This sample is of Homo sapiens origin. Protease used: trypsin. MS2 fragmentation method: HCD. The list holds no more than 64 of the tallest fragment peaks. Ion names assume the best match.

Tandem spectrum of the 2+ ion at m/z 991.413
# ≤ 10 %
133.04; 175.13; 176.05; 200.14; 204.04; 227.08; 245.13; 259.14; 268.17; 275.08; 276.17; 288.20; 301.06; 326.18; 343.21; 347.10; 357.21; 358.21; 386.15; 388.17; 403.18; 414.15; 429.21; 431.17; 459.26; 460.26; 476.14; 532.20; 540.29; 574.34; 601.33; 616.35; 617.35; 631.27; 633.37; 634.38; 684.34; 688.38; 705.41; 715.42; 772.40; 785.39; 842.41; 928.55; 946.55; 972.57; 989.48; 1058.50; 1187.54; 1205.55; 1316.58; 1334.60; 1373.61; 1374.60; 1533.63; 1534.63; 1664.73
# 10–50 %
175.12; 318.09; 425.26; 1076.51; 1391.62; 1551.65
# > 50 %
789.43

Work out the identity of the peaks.
- 175.12: y1 +R
- 288.20: y2 +L
- 425.26: y3 +H
- 540.29: y4 +D
- 684.34: y6 +GS
- 785.39: y7 +T
- 842.41: y8 +G
- 989.48: y9 +F
- 1076.51: y10 +S
- 1205.55: y11 +E
- 1334.60: y12 +E
- 1391.62: y13 +G
- 1551.65: y14 +C(+57.02)
- 1664.73: y15 +L
- 204.04: b1 +(+43.01)-C(+57.02)
- 318.09: b2 +N
- 431.17: b3 +L
- 1058.50: y10-H2O
- 1187.54: y11-H2O
- 1316.58: y12-H2O
- 1373.61: y13-H2O
- 1374.60: y13-NH3
- 1533.63: y14-H2O
- 1534.63: y14-NH3
- 301.06: b2-NH3
- 414.15: b3-NH3
- 176.05: a1
- 403.18: a3
- 347.10: internal-C(+57.02)GE
- 388.17: internal-NLC(+57.02)
- 476.14: internal-C(+57.02)GEE
- 133.04: immonium C(cam)

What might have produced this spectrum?
(+43.01)-C(+57.02)NLC(+57.02)GEESFGTGSDHLR
Confidence in the match: 99%

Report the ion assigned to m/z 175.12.
The ion y1 accounts for m/z 175.12: the last residue (R), charge 1+.

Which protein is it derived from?
Phosphoglucomutase-like protein 5 (PGM5, Q15124), residues 376 to 392.

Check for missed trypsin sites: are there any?
Zero.

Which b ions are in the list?
b1, b2 and b3.